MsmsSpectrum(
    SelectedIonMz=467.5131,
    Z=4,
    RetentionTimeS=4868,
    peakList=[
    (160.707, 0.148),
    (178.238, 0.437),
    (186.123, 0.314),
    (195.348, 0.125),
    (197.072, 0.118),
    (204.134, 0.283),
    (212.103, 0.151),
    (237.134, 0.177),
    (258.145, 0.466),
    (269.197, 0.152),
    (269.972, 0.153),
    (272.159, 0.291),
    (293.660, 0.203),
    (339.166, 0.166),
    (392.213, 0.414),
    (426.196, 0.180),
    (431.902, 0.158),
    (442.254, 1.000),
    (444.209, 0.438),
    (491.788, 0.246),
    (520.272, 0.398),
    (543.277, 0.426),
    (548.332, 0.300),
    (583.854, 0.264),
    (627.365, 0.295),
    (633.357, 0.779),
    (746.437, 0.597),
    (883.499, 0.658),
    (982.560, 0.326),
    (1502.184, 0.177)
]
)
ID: GKEEVASALVHILQSTGK
Probability: 99%
Monoisotopic mass: 1866.0211 Da
Error: +1.2 ppm
Matched intensity: 80%
Organism: Mus musculus
Residues whose order the peaks leave open: G1-K2, S15-T16, G17-K18
Fragment matches: {"y(2)": 204.134, "y(4)": 392.213, "y(5)": 520.272, "y(6)": 633.357, "y(7)": 746.437, "y(8)": 883.499, "y(8)²⁺": 442.254, "y(9)": 982.560, "y(9)²⁺": 491.788, "y(10)²⁺": 548.332, "y(11)²⁺": 583.854, "y(12)²⁺": 627.365, "b(2)": 186.123, "b(4)": 444.209, "b(5)": 543.277, "b(4)-H2O": 426.196, "int. VH": 237.134, "int. KE": 258.145, "int. SAL": 272.159}

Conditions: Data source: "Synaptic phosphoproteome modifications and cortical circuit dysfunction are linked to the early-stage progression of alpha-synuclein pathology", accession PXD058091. organism=Mus musculus. The sample: strain: C57; material: sensorimotor cortex homogenate; treatment: alpha-synuclein preformed fibrils; time: 3 months post-injection; extract: phosphopeptide enrichment (PolyMAC). Peptides were produced with trypsin as the protease. The fragmentation method was HCD, and the measurements were made on Orbitrap Fusion Lumos.